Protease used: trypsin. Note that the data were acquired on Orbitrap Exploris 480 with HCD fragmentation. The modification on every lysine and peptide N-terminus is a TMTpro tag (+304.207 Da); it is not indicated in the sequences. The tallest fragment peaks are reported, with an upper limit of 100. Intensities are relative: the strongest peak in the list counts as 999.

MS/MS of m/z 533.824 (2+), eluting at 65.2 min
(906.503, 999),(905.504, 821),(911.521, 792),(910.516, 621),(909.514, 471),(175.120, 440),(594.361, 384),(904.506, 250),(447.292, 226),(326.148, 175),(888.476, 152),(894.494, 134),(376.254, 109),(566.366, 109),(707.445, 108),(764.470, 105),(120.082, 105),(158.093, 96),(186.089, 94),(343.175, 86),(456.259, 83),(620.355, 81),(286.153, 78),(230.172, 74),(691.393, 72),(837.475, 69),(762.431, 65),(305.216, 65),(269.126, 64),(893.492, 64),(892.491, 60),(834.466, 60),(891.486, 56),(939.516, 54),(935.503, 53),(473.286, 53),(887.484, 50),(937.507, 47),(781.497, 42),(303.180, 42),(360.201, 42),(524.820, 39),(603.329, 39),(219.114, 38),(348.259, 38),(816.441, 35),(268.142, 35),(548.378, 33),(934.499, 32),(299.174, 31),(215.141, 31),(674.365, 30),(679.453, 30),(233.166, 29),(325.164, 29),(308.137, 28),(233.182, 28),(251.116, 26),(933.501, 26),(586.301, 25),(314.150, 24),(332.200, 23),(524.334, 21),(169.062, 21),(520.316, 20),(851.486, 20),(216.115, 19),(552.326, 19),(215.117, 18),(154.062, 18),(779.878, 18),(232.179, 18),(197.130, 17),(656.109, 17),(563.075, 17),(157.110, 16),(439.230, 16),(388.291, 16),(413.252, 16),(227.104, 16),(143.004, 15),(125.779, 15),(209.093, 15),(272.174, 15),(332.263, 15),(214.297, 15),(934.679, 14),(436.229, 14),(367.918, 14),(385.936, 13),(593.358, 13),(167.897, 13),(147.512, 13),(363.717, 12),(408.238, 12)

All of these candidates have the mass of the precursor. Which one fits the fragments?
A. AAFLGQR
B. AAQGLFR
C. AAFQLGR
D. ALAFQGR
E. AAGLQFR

The peptide is AAFLGQR (A).

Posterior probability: 99%
Peaks accounted for: {"175.12": "y1", "303.18": "y2", "360.20": "y3", "473.29": "y4", "620.36": "y5", "691.39": "y6", "376.25": "b1", "447.29": "b2", "594.36": "b3", "707.45": "b4", "764.47": "b5", "157.11": "y1-H2O", "158.09": "y1-NH3", "286.15": "y2-NH3", "343.18": "y3-NH3", "456.26": "y4-NH3", "603.33": "y5-NH3", "674.37": "y6-NH3", "348.26": "a1", "566.37": "a3", "679.45": "a4", "524.82": "precursor-H2O++", "299.17": "internal-LGQ", "332.20": "internal-AFL", "120.08": "F immonium", "305.22": "intact tag"}